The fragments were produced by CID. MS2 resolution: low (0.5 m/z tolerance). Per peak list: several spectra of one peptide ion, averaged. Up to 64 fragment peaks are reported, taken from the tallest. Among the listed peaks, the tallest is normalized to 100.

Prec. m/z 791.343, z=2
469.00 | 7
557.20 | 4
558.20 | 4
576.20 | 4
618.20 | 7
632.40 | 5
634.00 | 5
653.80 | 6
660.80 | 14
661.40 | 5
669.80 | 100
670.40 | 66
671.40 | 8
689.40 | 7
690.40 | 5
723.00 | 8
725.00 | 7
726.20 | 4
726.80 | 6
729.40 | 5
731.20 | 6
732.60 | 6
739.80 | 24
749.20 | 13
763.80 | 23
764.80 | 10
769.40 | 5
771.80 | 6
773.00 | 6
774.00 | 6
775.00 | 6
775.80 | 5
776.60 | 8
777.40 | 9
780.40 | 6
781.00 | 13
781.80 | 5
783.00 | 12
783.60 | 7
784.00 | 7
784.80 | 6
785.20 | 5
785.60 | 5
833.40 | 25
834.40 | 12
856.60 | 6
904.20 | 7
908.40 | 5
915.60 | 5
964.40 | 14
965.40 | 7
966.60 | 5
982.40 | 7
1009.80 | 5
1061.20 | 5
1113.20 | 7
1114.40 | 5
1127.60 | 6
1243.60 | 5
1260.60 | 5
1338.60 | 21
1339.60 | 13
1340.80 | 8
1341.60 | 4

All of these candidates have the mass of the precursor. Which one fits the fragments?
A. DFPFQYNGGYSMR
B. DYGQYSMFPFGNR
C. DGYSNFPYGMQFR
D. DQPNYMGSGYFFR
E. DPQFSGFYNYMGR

D fits best.

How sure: firm
Ion assignments:
669.80	y11^2
833.40	y7
1338.60	y11
660.80	y11-H2O^2
964.40	y8
749.20	b6
1339.60	y11 M+1
834.40	y7 M+1
965.40	y8 M+1
689.40	y5
618.20	b5
731.20	b6-H2O
1127.60	y9
1243.60	b11-NH3
1260.60	b11
632.40	y4